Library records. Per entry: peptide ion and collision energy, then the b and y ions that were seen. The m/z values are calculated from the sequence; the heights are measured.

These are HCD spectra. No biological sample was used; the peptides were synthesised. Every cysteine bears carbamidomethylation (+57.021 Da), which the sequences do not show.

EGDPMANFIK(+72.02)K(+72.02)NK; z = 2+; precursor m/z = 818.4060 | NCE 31
{"mz": 147.113, "i": 691} (y1)
{"mz": 187.071, "i": 383} (b2)
{"mz": 261.156, "i": 409} (y2)
{"mz": 302.098, "i": 212} (b3)
{"mz": 399.151, "i": 118} (b4)
{"mz": 461.272, "i": 818} (y3)
{"mz": 461.274, "i": 818} (y6^2)
{"mz": 518.295, "i": 51} (y7^2)
{"mz": 530.192, "i": 113} (b5)
{"mz": 601.229, "i": 155} (b6)
{"mz": 619.334, "i": 89} (y9^2)
{"mz": 661.388, "i": 999} (y4)
{"mz": 667.860, "i": 770} (y10^2)
{"mz": 774.472, "i": 606} (y5)
{"mz": 862.340, "i": 74} (b8)
{"mz": 921.540, "i": 215} (y6)
{"mz": 1035.583, "i": 452} (y7)
{"mz": 1106.620, "i": 919} (y8)
{"mz": 1237.661, "i": 246} (y9)
{"mz": 1334.714, "i": 93} (y10)

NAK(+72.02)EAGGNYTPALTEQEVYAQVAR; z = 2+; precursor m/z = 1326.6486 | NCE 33
{"mz": 175.119, "i": 189} (y1)
{"mz": 186.087, "i": 40} (b2)
{"mz": 246.156, "i": 79} (y2)
{"mz": 345.224, "i": 73} (y3)
{"mz": 386.203, "i": 505} (b3)
{"mz": 473.283, "i": 80} (y4)
{"mz": 515.246, "i": 113} (b4)
{"mz": 544.320, "i": 139} (y5)
{"mz": 586.283, "i": 61} (b5)
{"mz": 700.326, "i": 39} (b7)
{"mz": 707.383, "i": 215} (y6)
{"mz": 806.452, "i": 135} (y7)
{"mz": 935.495, "i": 94} (y8)
{"mz": 977.432, "i": 96} (b9)
{"mz": 1063.553, "i": 135} (y9)
{"mz": 1192.596, "i": 159} (y10)
{"mz": 1293.643, "i": 264} (y11)
{"mz": 1406.727, "i": 129} (y12)
{"mz": 1477.765, "i": 85} (y13)
{"mz": 1574.817, "i": 999} (y14)
{"mz": 1675.865, "i": 230} (y15)
{"mz": 1838.928, "i": 104} (y16)

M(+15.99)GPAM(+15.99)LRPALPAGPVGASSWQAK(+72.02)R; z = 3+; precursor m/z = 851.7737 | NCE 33
{"mz": 175.119, "i": 255} (y1)
{"mz": 205.064, "i": 69} (b2)
{"mz": 302.117, "i": 40} (b3)
{"mz": 375.235, "i": 41} (y2)
{"mz": 446.272, "i": 132} (y3)
{"mz": 479.236, "i": 72} (b9^2)
{"mz": 535.778, "i": 225} (b10^2)
{"mz": 574.331, "i": 119} (y4)
{"mz": 581.304, "i": 40} (y10^2)
{"mz": 584.304, "i": 45} (b11^2)
{"mz": 629.831, "i": 75} (y11^2)
{"mz": 648.334, "i": 147} (b13^2)
{"mz": 742.386, "i": 110} (y14^2)
{"mz": 760.410, "i": 161} (y5)
{"mz": 798.928, "i": 40} (y15^2)
{"mz": 847.442, "i": 248} (y6)
{"mz": 934.474, "i": 351} (y7)
{"mz": 957.464, "i": 47} (b9)
{"mz": 1005.511, "i": 285} (y8)
{"mz": 1062.533, "i": 999} (y9)
{"mz": 1070.549, "i": 357} (b10)
{"mz": 1161.601, "i": 201} (y10)
{"mz": 1203.639, "i": 47} (y23^2)
{"mz": 1238.638, "i": 85} (b12)
{"mz": 1258.654, "i": 193} (y11)
{"mz": 1295.660, "i": 173} (b13)
{"mz": 1315.675, "i": 194} (y12)
{"mz": 1386.712, "i": 76} (y13)
{"mz": 1483.765, "i": 94} (y14)

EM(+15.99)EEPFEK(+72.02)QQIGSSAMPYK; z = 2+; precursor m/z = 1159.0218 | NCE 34
{"mz": 147.113, "i": 144} (y1)
{"mz": 277.085, "i": 174} (b2)
{"mz": 310.176, "i": 169} (y2)
{"mz": 406.128, "i": 66} (b3)
{"mz": 407.229, "i": 999} (y3)
{"mz": 535.170, "i": 75} (b4)
{"mz": 538.269, "i": 170} (y4)
{"mz": 840.392, "i": 354} (y8)
{"mz": 953.476, "i": 210} (y9)
{"mz": 1081.535, "i": 141} (y10)
{"mz": 1209.593, "i": 180} (y11)
{"mz": 1409.709, "i": 115} (y12)
{"mz": 1538.752, "i": 160} (y13)
{"mz": 1782.873, "i": 116} (y15)